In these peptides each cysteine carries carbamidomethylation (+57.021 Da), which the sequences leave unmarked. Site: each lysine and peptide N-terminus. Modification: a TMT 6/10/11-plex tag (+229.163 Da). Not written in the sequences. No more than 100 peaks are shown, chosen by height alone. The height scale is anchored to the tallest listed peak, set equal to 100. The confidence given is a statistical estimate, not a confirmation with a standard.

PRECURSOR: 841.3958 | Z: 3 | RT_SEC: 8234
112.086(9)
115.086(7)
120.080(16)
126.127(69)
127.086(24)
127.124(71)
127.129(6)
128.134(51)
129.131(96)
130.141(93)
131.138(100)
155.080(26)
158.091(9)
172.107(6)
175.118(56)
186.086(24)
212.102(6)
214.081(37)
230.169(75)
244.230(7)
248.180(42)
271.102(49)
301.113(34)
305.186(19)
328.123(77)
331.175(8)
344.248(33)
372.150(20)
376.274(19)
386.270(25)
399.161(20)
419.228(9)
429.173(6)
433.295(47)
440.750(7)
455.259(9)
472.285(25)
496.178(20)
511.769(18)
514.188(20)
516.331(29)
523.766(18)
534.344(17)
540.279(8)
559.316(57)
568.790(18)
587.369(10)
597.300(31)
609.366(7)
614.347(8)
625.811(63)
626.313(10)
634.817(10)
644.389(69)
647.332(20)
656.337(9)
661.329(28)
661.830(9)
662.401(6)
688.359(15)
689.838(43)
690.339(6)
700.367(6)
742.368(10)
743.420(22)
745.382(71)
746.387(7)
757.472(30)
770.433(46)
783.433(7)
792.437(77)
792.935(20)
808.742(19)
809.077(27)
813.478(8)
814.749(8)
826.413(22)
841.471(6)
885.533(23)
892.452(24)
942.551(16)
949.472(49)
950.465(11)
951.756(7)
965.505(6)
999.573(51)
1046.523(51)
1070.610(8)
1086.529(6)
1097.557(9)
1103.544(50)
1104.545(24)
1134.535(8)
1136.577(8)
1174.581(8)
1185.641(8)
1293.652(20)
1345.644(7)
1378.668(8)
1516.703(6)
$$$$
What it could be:
  RPGS[+79.9663]GGGGAGGGGGGAGPGFGESPSLR (99%)
Mods: phosphorylation on S4 | Calculated mass: 2521.1662 Da | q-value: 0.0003 | Source protein: Uncharacterized protein (CHLRE_01g043650v5, A0A2K3E7K0) | Residues: 426-452
Explained peaks:
immonium R-NH3 112.086
immonium F 120.080
reporter 126.127
reporter 127.124
reporter 127.129
reporter 128.134
reporter 129.131
reporter 130.141
reporter 131.138
y(1)-NH3 158.091
y(1) 175.118
internal-GGA 186.086
internal-GPG 212.102
tag ion 230.169
b(4)-H3PO4(2+) 305.186
b(1) 386.270
b(8)-H3PO4(2+) 419.228
y(4)-NH3 455.259
y(4) 472.285
b(11)-H3PO4(2+) 511.769
y(10)(2+) 523.766
b(12)-H3PO4(2+) 540.279
y(5) 559.316
b(13)-H3PO4(2+) 568.790
b(14)-H3PO4(2+) 597.300
b(4)-H3PO4 609.366
b(15)-H3PO4(2+) 625.811
b(15)-H3PO4(2+) 13C 626.313
b(16)-H3PO4(2+) 661.329
b(16)-H3PO4(2+) 13C 661.830
y(6) 688.359
b(17)-H3PO4(2+) 689.838
b(17)-H3PO4(2+) 13C 690.339
y(7) 745.382
y(7) 13C 746.387
y(8) 892.452
y(9) 949.472
b(10)-H3PO4 965.505
y(10) 1046.523
y(11) 1103.544
y(11) 13C 1104.545
b(13)-H3PO4 1136.577
y(12) 1174.581
y(15) 1345.644
b(17)-H3PO4 1378.668
y(18) 1516.703

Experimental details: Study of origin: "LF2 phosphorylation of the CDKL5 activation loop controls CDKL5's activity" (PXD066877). organism=Chlamydomonas reinhardtii. The sample: method: TMT 6-plex, Q Exactive Plus. Cleaved with trypsin. Acquired with HCD fragmentation.